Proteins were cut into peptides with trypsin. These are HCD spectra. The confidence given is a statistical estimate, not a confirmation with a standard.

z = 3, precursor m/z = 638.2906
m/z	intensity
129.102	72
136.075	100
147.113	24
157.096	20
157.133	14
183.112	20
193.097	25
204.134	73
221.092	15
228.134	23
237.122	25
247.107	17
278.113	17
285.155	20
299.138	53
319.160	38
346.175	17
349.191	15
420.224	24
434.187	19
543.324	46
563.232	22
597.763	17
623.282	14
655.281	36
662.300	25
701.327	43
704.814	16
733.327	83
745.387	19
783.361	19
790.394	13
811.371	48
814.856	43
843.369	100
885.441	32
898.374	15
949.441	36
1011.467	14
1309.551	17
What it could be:
1. AGVGYGVDEM(+15.99)QKVEDDGK: 0.99
Mods: oxidation on M10; Elemental formula: C79H125N21O32S; Precursor mass error: -1.1 ppm; Explained intensity: 72%; Residues whose order the peaks leave open: A1-V3, E9-Q11
Assigned peaks: 147.11 y1 | 204.13 y2 | 319.16 y3 | 434.19 y4 | 563.23 y5 | 662.30 y6 | 790.39 y7 | 597.76 y10++ | 1309.55 y11 | 655.28 y11++ | 704.81 y12++ | 733.33 y13++ | 814.86 y14++ | 843.37 y15++ | 228.13 b3 | 285.16 b4 | 129.10 y1-H2O | 623.28 y11-CH4SO++ | 811.37 y15-CH4SO++ | 701.33 b8-H2O | 157.10 int(GV) | 193.10 int(GY-CO) | 221.09 int(GY) | 278.11 int(GYG) | 136.08 imm Y